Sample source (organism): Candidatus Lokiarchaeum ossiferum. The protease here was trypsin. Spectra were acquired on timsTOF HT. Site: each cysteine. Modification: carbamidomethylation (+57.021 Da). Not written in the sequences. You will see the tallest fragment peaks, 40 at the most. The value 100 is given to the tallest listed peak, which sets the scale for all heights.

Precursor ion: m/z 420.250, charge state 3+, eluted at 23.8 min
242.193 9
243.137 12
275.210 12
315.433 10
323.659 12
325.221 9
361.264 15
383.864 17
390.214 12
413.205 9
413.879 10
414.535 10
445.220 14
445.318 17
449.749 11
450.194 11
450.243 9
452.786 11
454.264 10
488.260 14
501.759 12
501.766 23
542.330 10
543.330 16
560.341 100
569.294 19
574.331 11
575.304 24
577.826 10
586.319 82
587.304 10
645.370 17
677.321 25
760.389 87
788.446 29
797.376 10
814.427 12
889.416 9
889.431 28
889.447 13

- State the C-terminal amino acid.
  Lysine (K).

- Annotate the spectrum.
  m/z 275.210: y2
m/z 445.318: y4
m/z 560.341: y5
m/z 788.446: y7
m/z 586.319: b5
m/z 814.427: b7
m/z 542.330: y5-H2O
m/z 449.749: y8-H2O++
m/z 450.243: y8-NH3++
m/z 325.221: b3-H2O
m/z 454.264: b4-NH3
m/z 569.294: b5-NH3

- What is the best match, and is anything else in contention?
  KLTQDLDGIKK [confident, 99%]

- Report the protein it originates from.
  Chromosome partition protein Smc (NEF87_002888, A0ABY6HSX0), residues 914 to 924.

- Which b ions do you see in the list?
  b5 and b7.

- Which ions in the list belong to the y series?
  y2, y4, y5 and y7.